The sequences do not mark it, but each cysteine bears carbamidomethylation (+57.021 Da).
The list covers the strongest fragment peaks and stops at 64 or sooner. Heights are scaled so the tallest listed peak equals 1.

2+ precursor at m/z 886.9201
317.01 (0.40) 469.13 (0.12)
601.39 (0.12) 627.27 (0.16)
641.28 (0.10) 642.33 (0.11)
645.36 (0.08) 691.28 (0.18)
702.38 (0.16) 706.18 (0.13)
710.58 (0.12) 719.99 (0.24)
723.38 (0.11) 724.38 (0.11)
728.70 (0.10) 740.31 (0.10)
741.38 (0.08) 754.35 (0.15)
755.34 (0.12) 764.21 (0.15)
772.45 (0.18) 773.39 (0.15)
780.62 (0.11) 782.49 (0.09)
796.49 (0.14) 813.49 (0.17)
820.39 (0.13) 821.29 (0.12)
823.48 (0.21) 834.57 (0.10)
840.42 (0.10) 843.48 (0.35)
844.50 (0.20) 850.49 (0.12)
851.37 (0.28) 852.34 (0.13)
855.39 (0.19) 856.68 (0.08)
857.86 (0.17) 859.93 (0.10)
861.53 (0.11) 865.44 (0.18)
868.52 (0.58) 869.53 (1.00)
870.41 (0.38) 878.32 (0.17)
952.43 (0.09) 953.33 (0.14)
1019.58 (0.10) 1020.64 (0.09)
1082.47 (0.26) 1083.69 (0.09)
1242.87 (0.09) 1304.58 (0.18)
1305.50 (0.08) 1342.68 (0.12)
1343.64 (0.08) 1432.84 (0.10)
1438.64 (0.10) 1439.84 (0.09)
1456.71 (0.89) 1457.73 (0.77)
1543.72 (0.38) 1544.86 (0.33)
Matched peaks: y3 = 317.01; y6 = 691.28; y7 = 820.39; y11 = 1304.58; b4 = 469.13; b7 = 840.42; b8 = 953.33; b9 = 1082.47; b12 = 1456.71; b13 = 1543.72; b12-H2O = 1438.64; y11 13C = 1305.50; b12-H2O 13C = 1439.84; b12 13C = 1457.73; b13 13C = 1544.86
Candidates:
#1 VIQQPNCLECTISPN (99%)
Modifications: only the fixed ones | Monoisotopic mass: 1771.8233 Da | Precursor error: +1.3 ppm | Explained intensity: 34% | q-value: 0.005 | From protein: Spore coat protein E (HNR31_003393, A0A7V9Z9J1) | Protein's organism: Thermaerobacillus caldiproteolyticus | Precursor neutral mass: 1771.826 Da | Cleavage: one end was not made by the enzyme

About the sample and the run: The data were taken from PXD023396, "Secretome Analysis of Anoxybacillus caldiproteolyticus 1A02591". organism=Thermaerobacillus caldiproteolyticus. Sample details: strain: 1A02591; material: culture supernatant (secretome); medium: casein medium (0.3% casein, 0.2% yeast extract, artificial seawater, pH 7.5); time: 12 h growth at 55°C; extract: TCA/acetone precipitated proteins, trypsin digest; genome: JAEILW000000000. Proteolytic enzyme: trypsin. The fragmentation method was CID, and the measurements were made on LTQ Orbitrap Elite. Fragments were measured at unit resolution, so match them within 0.5 m/z.